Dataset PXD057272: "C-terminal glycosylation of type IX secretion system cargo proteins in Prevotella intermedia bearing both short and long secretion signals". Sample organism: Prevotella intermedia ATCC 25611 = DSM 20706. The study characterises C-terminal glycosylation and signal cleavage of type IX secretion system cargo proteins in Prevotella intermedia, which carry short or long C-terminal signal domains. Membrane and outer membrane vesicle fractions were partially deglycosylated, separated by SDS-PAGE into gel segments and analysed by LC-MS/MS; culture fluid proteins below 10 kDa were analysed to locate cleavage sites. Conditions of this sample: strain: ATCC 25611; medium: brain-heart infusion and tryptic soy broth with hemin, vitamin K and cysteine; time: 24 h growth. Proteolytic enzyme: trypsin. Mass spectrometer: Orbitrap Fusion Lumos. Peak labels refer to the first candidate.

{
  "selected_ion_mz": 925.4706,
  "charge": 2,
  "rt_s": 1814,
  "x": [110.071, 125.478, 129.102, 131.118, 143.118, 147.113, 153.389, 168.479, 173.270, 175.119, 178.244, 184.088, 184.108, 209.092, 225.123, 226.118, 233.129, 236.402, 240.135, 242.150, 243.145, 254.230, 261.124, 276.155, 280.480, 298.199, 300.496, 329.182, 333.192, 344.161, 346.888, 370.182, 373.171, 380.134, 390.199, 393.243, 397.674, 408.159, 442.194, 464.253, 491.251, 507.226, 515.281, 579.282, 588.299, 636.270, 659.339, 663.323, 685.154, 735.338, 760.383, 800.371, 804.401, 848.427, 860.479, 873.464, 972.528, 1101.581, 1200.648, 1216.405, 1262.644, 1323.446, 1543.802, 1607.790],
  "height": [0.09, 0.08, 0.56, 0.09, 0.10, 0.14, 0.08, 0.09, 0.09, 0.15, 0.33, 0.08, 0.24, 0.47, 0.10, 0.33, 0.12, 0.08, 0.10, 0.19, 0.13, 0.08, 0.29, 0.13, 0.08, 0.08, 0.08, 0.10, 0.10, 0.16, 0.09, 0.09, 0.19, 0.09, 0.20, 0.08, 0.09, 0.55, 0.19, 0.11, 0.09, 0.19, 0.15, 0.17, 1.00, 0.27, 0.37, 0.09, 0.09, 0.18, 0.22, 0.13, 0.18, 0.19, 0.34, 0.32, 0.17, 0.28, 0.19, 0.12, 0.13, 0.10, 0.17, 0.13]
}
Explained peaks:
ion	m/z
y5	588.30
y1-18	129.10
PYM[+15.9949] internal	408.16
y6	659.34
b2-17	226.12
y8	873.46
y10	1101.58
PYM[+15.9949]VE internal	636.27
y7	760.38
y3	390.20
PYM[+15.9949]V internal	507.23
y11	1200.65
y3-17	373.17
PTNE internal	442.19
PYM[+15.9949]VEV internal	735.34
y14^2	804.40
y9	972.53
y14-64	1543.80
y1	147.11
y2	276.16
b11	1262.64
y14	1607.79
b2	243.15
y4	491.25
Leading candidate: NKPYM[+15.9949]VEVLTAPTNEK 0.95
Formula: C81H132N20O27S | Monoisotopic mass: 1848.9292 Da | Explained intensity: 54% | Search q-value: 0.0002 | Measured neutral mass: 1848.927 Da | Cleavage: one end was not made by the enzyme | Stretches of unproven order: N1-K2, P3-M5